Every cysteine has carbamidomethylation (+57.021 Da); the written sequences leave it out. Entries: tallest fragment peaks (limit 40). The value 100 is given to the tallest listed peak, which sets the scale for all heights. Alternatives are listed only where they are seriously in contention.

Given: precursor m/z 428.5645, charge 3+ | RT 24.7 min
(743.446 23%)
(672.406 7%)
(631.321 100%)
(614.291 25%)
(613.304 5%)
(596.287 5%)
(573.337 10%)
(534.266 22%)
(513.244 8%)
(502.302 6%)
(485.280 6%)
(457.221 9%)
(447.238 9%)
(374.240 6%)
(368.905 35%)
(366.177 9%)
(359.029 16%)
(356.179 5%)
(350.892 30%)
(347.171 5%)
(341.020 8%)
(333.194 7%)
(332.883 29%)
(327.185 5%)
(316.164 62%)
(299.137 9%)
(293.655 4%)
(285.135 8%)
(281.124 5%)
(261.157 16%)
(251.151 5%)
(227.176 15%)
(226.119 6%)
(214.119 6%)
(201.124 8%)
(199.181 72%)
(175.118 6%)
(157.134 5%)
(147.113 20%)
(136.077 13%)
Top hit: DIHFTPAQINK
Confidence in the match: 0.99
PTMs: none
Elemental formula: C58H90N16O17
Theoretical neutral mass: 1282.6670 Da
Precursor mass error: +3.6 ppm
Matched intensity: 21%
Backbone bonds with an ion: 8 of 10
Annotated peaks: 147.113 y1+, 201.124 a2+, 261.157 y2+, 327.185 y6-NH3++, 347.171 b6-H2O++, 356.179 b6++, 366.177 b3+, 374.240 y3+, 485.280 y4-NH3+, 502.302 y4+, 513.244 b4+, 573.337 y5+, 596.287 b5-H2O+, 614.291 b5+

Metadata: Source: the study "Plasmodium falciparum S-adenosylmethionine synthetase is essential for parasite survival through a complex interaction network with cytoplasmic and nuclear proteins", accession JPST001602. The sample: organism: Plasmodium falciparum; strain: NF54; extract: streptavidin pull-down of biotinylated proteins; method: nanoLC-MS/MS Orbitrap Exploris 480 DDA positive mode. Proteins were digested with trypsin. Ion dissociation was performed by HCD.